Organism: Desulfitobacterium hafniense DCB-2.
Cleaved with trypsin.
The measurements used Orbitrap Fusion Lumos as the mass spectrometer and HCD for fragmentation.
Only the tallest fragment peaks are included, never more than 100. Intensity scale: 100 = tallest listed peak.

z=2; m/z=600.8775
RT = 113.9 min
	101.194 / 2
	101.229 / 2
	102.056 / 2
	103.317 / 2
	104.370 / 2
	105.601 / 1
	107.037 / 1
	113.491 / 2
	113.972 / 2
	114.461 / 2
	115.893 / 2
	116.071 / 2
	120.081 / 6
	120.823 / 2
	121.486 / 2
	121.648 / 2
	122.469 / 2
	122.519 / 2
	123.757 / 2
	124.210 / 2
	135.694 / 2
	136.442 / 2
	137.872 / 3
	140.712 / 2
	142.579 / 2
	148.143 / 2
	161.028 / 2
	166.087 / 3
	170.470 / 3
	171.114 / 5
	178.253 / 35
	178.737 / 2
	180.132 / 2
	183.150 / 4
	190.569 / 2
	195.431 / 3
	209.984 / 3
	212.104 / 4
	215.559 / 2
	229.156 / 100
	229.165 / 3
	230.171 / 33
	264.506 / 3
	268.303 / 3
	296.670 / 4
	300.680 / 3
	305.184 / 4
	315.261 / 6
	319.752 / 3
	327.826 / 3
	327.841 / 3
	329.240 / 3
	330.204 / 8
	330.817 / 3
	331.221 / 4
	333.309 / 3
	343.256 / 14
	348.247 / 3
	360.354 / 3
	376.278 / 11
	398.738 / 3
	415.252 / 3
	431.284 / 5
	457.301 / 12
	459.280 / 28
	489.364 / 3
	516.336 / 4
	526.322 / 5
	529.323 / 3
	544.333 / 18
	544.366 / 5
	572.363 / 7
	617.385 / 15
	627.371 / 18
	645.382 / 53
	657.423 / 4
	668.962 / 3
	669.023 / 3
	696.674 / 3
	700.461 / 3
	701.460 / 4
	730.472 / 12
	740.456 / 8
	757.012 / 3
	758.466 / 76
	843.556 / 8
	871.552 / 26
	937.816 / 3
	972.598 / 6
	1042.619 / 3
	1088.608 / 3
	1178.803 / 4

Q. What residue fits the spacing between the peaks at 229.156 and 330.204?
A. That is a gap of 101.048, so it matches threonine (T) (residue mass 101.048).

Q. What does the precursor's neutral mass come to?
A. Neutral mass: 1199.740 Da; formula: (m/z − 1.00728) × 2.

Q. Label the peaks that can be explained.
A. 229.16: y2 +PL | 330.20: y3 +T | 657.42: y6 +TLI | 343.26: b1 +(+229.16)-L | 457.30: b2 +N | 544.33: b3 +S | 645.38: b4 +T | 758.47: b5 +L | 871.55: b6 +I | 972.60: b7 +T | 526.32: b3-H2O | 627.37: b4-H2O | 740.46: b5-H2O | 315.26: a1 | 516.34: a3 | 617.39: a4 | 730.47: a5 | 843.56: a6 | 230.17: intact tag

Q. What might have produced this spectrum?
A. (+229.16)-LNSTLITPL, very strong, 99%

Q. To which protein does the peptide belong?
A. Phosphate transport regulator (Dhaf_4359, B8FVG2), residues 64 to 72.

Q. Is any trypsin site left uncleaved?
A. Zero.